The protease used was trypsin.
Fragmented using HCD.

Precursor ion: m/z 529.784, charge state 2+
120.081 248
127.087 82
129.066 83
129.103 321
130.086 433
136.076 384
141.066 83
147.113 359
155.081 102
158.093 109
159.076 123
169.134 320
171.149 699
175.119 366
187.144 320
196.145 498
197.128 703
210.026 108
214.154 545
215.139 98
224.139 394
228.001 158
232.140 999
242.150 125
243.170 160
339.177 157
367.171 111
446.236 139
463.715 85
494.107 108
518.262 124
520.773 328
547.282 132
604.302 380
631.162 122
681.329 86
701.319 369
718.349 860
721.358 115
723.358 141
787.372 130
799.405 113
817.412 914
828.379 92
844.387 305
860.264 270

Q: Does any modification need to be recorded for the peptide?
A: No, there is none to report.

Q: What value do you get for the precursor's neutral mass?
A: Result 1057.553 Da; calc: (m/z − 1.00728) × 2.

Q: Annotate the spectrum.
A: y1 175.119, y2 232.140, y4 446.236, y5 547.282, y6 604.302, y7 718.349, y8 817.412, b2 242.150, y1-NH3 158.093, y7-NH3 701.319, y8-H2O 799.405, b2-H2O 224.139, a2 214.154, prec-H2O 2+ 520.773, internal GT-H2O 141.066, internal GT 159.076

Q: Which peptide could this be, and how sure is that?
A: QLVNGTVDGR
ID confidence: confident, 99%

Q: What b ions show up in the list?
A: b2.

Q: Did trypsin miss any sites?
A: No, none.

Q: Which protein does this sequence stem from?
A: Probable phosphoglycerate mutase GpmB (gpmB, P0A7A3), residues 106 to 115.